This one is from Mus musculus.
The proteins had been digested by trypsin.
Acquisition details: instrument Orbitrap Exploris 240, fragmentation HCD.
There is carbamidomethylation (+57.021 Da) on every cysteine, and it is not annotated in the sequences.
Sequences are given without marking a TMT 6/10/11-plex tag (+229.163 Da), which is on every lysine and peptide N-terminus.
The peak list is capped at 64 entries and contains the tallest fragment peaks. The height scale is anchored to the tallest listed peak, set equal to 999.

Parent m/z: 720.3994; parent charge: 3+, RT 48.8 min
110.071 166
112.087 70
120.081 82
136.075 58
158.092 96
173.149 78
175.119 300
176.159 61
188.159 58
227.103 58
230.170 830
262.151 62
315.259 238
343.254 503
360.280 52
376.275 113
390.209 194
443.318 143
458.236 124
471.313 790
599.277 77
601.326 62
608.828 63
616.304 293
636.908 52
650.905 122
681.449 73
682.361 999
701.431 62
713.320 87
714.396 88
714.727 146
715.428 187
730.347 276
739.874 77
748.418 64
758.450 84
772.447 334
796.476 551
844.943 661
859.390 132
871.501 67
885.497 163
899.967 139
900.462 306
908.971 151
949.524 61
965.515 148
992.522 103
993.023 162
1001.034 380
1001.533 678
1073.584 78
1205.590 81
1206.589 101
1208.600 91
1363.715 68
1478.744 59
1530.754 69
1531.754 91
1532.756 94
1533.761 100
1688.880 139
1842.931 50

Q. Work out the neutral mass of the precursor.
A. The expression (m/z − 1.00728) × 3 evaluates to 2158.176 Da.

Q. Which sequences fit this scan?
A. LQPLDFKENPEQSR
Confidence: 0.99

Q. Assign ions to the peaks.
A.
| m/z | ion |
|---|---|
| 175.119 | y1 |
| 262.151 | y2 |
| 390.209 | y3 |
| 616.304 | y5 |
| 730.347 | y6 |
| 859.390 | y7 |
| 608.828 | y8(2+) |
| 1363.715 | y9 |
| 682.361 | y9(2+) |
| 1478.744 | y10 |
| 739.874 | y10(2+) |
| 1688.880 | y12 |
| 844.943 | y12(2+) |
| 908.971 | y13(2+) |
| 343.254 | b1 |
| 471.313 | b2 |
| 681.449 | b4 |
| 796.476 | b5 |
| 650.905 | b7(2+) |
| 715.428 | b8(2+) |
| 772.447 | b9(2+) |
| 885.497 | b11(2+) |
| 949.524 | b12(2+) |
| 158.092 | y1-NH3 |
| 599.277 | y5-NH3 |
| 713.320 | y6-NH3 |
| 899.967 | y13-H2O(2+) |
| 900.462 | y13-NH3(2+) |
| 315.259 | a1 |
| 443.318 | a2 |
| 714.396 | precursor-H2O(3+) |
| 714.727 | precursor-NH3(3+) |
| 227.103 | internal PE |
| 748.418 | internal FKEN |
| 112.087 | immonium R-NH3 |
| 120.081 | immonium F |
| 230.170 | intact tag |

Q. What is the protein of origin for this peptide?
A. Antithrombin-III (Serpinc1, P32261), residues 203 to 216.

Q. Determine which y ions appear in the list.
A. y1, y2, y3, y5, y6, y7, y8, y9, y10, y12 and y13.

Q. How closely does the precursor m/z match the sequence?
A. Theoretical m/z = 720.4002, thus error = -1.1 ppm.